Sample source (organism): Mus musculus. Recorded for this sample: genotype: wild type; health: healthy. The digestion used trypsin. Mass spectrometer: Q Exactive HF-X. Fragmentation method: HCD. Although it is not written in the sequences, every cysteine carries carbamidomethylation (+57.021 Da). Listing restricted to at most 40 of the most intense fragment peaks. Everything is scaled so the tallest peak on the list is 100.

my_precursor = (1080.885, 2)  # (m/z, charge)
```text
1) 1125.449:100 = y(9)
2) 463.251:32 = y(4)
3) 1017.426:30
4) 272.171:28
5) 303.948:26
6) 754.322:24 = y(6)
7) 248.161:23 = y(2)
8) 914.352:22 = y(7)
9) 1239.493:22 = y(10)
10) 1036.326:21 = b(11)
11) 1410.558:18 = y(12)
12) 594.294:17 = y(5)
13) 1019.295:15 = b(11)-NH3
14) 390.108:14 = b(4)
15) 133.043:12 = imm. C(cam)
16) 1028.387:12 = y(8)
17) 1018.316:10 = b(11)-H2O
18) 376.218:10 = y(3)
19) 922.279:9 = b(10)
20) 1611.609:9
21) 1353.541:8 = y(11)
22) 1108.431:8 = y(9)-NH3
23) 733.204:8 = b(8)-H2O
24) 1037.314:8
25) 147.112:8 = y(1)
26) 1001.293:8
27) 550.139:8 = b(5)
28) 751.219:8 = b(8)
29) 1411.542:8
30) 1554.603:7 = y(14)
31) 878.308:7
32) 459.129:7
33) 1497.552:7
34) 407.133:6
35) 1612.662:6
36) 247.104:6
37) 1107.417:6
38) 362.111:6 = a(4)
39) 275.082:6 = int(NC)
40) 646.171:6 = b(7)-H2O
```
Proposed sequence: DGGCCGGSGNNPNCCMSQTK - high
Mods: only the fixed ones
Elemental formula: C77H125N29O34S5
Calculated monoisotopic mass: 2159.7547 Da
Matched intensity: 73%
Backbone bonds with an ion: 15 of 19
Protein match: Xanthine dehydrogenase/oxidase (Xdh, Q00519)
Location: 168-187
Taxon: Mus musculus
Measured neutral mass: 2159.755 Da
Order taken from the database: D1-C4, G7-S8